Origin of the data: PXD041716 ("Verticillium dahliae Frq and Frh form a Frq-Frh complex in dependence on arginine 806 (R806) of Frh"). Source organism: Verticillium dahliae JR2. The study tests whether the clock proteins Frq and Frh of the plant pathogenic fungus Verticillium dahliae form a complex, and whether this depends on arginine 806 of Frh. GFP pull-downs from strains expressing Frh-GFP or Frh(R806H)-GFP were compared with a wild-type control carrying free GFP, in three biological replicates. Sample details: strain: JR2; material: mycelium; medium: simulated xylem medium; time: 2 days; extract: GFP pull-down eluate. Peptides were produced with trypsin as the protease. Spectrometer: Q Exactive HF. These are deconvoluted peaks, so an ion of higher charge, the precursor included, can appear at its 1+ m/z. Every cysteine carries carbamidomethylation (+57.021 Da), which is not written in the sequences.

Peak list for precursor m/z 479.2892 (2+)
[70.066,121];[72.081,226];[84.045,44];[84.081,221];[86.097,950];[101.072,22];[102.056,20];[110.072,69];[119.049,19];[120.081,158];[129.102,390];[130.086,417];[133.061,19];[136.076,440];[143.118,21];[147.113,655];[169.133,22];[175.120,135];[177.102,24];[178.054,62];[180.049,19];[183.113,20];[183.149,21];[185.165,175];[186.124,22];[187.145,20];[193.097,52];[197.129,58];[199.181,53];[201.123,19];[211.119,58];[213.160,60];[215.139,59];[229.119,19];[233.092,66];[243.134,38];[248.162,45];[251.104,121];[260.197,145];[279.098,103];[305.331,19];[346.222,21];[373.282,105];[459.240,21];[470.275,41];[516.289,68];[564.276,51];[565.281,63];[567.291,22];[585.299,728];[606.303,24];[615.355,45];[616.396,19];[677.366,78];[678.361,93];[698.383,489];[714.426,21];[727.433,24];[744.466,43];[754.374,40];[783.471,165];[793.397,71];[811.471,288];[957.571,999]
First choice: ARIEDLLK
Conf.: 95%
Alternative assignments: none
Mods: none; Chemical formula: C42H76N12O13; Monoisotopic mass: 956.5655 Da; Error: -1.7 ppm; Bonds covered: 4 of 7; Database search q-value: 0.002; Protein match: NADP-dependent oxidoreductase domain-containing protein (BJF96_g7378, A0A2J8D0Q7); Residues: 166-173; Protein's organism: Verticillium dahliae; Measured neutral mass: 956.564 Da; Residues the ladder does not order: A1-E4
Fragment assignments: 957.571 = p | 86.097 = immonium L/I | 585.299 = b5 | 147.113 = y1 | 698.383 = b6 | 130.086 = y1-NH3 | 129.102 = y1-H2O | 811.471 = b7 | 84.081 = immonium K-NH3 | 783.471 = a7 | 260.197 = y2 | 373.282 = y3 | 215.139 = internal IE-CO | 211.119 = b2-NH3 | 84.045 = immonium E-H2O | 470.275 = b4 | 243.134 = internal IE | 567.291 = b5-H2O | 102.056 = immonium E | 229.119 = internal DL | 201.123 = internal DL-CO